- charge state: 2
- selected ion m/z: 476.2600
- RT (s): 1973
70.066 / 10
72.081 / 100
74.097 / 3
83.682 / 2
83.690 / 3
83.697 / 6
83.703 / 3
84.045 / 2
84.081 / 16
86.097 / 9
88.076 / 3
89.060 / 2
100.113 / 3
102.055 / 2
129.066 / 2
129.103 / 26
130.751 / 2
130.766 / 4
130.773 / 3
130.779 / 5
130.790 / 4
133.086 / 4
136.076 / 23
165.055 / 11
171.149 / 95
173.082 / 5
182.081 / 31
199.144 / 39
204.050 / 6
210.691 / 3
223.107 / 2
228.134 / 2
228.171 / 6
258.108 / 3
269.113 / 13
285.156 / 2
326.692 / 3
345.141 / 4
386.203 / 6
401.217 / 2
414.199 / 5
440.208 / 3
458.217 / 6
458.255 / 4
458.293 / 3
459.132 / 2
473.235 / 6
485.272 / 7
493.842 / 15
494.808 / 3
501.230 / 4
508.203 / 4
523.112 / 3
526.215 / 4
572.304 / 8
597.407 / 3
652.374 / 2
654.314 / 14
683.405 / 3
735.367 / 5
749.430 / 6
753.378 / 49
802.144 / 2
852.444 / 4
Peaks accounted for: 182.081 -> y(1) +Y, 269.113 -> y(2) +S, 526.215 -> y(5) +AGE, 654.314 -> y(6) +K, 753.378 -> y(7) +V, 852.444 -> y(8) +V, 199.144 -> b(2) +VV, 683.405 -> b(7), 508.203 -> y(5)-H2O, 735.367 -> y(7)-H2O, 171.149 -> a(2), 129.066 -> internal-AG, 228.171 -> internal-VK, 258.108 -> internal-AGE, 345.141 -> internal-AGES, 386.203 -> internal-KAGE, 72.081 -> immonium V, 84.045 -> immonium E-H2O, 84.081 -> immonium K-NH3, 102.055 -> immonium E, 136.076 -> immonium Y
Suggested sequence: VVVKAGESY
P(correct): 0.99
PTMs: none
Share of listed intensity explained: 67%
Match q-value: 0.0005
Organism: Homo sapiens
Measured neutral mass: 950.505 Da
Stretches of unproven order: A5-E7

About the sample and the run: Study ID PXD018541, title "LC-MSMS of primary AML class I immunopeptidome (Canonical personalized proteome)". Source organism: Homo sapiens. Recorded for this sample: material: leukemic blasts; clinical group: acute myeloid leukemia; extract: MHC class I peptides. These peptides were analyzed without prior protease digestion. The instrument used was Q Exactive HF.